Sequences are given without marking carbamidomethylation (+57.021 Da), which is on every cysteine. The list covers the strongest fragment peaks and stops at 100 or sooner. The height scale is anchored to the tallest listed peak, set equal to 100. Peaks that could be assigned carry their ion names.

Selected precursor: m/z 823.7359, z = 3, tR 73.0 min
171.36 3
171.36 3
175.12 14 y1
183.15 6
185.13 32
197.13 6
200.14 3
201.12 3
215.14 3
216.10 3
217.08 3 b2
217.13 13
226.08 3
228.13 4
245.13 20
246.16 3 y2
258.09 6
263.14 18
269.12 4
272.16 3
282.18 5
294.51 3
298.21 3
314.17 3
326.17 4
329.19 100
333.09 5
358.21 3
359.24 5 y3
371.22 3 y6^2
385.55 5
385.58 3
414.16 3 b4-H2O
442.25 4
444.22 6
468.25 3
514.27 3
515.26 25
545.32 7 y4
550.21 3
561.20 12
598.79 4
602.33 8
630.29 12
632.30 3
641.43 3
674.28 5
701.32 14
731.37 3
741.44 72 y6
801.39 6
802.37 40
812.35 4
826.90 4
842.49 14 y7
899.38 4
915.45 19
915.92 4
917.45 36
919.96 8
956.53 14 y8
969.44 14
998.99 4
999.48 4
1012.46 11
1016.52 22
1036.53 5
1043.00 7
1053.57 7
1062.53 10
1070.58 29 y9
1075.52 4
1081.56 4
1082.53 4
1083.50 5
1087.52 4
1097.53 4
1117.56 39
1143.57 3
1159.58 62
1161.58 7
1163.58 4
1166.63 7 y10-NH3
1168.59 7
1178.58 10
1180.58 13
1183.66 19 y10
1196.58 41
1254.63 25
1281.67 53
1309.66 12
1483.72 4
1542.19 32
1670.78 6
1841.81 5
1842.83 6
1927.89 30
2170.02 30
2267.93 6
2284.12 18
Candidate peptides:
* SENTYFVDGCILNNTPVWIAR (confidence 0.99)
Mods: only the fixed ones
Elemental formula: C110H165N29O34S
Calculated mass: 2468.1794 Da
Precursor mass error: +2.6 ppm
Bonds covered: 10 of 20
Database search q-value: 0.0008

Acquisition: Sample details: organism: Treponema phagedenis; material: cell pellet. Proteolysis was carried out with trypsin. Acquisition instrument: Q Exactive.